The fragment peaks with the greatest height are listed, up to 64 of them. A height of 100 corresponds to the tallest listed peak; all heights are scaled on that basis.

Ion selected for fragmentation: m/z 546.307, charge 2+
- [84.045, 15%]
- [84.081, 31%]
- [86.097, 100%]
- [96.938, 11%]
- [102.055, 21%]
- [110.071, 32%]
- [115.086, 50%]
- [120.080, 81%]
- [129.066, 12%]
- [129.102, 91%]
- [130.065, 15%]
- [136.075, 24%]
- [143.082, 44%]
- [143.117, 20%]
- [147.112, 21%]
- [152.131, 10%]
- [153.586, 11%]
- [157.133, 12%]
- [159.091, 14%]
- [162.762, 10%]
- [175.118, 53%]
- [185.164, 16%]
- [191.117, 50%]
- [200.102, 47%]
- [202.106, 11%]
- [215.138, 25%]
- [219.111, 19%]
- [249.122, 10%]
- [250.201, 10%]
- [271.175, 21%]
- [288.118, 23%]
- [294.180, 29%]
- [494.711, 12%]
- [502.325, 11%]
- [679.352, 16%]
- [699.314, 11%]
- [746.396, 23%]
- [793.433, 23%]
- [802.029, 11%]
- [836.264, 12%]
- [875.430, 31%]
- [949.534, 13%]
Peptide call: AAGVSEALVFK (0.99)
Molecular formula: C50H82N12O15; Theoretical neutral mass: 1090.6023 Da; Matched intensity: 53%; Source protein: Putative Transcriptional regulator acrR (NITMOv2_0596, A0A0K2G8V6); Location: 43-53; Organism: Nitrospira moscoviensis; Order not shown by the fragments: S5-V9
Peak identities: 84.045 = immonium E-H2O | 84.081 = immonium K-NH3 | 86.097 = immonium L/I | 102.055 = immonium E | 115.086 = a2 | 120.080 = immonium F | 129.102 = y1-H2O | 143.082 = b2 | 147.112 = y1 | 200.102 = b3 | 288.118 = internal SEA | 294.180 = y2 | 793.433 = y7 | 949.534 = y9

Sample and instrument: Material from Nitrospira moscoviensis was analysed. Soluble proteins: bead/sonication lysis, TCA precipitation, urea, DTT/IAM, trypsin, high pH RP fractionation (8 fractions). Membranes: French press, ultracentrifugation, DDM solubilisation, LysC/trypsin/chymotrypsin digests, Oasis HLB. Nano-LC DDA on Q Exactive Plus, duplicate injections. Sample conditions: run type: fraction series; strain: M-1; genome: NZ_CP011801.1; material: cells; medium: NOB mineral salts medium with nitrite; setting: membrane bioreactor, steady state; extract: soluble protein fraction, high pH reversed-phase fractionated; fraction: high pH fraction 8. Digestion protease: trypsin.